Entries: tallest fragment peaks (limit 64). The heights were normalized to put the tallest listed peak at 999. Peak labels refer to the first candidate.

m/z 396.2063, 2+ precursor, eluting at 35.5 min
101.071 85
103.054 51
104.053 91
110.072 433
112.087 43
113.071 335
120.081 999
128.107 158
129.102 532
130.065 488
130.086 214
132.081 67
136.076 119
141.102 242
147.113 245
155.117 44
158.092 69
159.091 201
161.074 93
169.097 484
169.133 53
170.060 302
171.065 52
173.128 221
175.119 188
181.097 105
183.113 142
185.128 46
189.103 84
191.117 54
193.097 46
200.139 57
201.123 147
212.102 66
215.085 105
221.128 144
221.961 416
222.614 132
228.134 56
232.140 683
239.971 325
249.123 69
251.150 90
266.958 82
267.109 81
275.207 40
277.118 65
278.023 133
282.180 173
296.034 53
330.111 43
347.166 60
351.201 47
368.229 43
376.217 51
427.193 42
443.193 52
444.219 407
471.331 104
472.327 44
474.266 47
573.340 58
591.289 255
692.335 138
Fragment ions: y1 +R 175.119, y2 +G 232.140, y3 +D 347.166, y4 +P 444.219, y4 2+ 222.614, y5 +F 591.289, y6 +T 692.335, b2 +VT 201.123, y1-NH3 158.092, y4-NH3 427.193, b2-H2O 183.113, a2 173.128, Imm-R-NH3 112.087, Imm-F 120.081
Matches:
  VTFPDGR	almost certain
Monoisotopic mass: 790.3974 Da
Precursor mass error: +0.9 ppm
Bonds covered: 6 of 6
Precursor neutral mass: 790.398 Da
Residues the ladder does not order: none

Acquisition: enzyme=trypsin. Peptides were fragmented with HCD and the spectra were recorded on Q Exactive HF.